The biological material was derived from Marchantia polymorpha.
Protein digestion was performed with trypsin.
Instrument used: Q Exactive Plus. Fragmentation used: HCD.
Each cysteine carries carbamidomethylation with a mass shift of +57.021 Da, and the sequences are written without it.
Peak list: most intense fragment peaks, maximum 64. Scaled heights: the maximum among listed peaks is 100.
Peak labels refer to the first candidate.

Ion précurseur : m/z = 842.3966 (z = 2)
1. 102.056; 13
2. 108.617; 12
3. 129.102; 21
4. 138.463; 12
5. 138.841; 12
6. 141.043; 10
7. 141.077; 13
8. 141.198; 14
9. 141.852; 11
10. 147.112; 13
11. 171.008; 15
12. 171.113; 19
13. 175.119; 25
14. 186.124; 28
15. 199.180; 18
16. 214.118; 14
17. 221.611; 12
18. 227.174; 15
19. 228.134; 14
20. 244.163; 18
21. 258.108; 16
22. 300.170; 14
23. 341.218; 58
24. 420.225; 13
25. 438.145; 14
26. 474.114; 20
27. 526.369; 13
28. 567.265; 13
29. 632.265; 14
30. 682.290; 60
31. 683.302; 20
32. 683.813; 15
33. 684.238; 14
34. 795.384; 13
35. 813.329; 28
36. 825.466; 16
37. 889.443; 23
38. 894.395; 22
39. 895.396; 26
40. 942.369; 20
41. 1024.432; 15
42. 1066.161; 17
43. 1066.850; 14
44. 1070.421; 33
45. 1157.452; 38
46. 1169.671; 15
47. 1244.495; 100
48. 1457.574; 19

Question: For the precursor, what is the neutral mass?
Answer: 1682.779 Da = 2 × (m/z − 1.00728).

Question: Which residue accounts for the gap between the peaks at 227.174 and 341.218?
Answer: Observed difference: 114.044. Matching residue: asparagine (N). Residue mass: 114.043.

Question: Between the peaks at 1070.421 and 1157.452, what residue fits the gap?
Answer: The two peaks differ by 87.031; this matches serine (S), residue mass 87.032.

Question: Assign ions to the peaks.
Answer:
y1+	175.119
y5+	682.290
y6+	813.329
y7+	942.369
y9+	1070.421
y10+	1157.452
y11+	1244.495
y13+	1457.574
b2+	227.174
b3+	341.218
a2+	199.180
int(GAE)	258.108

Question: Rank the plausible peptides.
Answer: {"ILNVSSGAEMPSYCR": 0.99}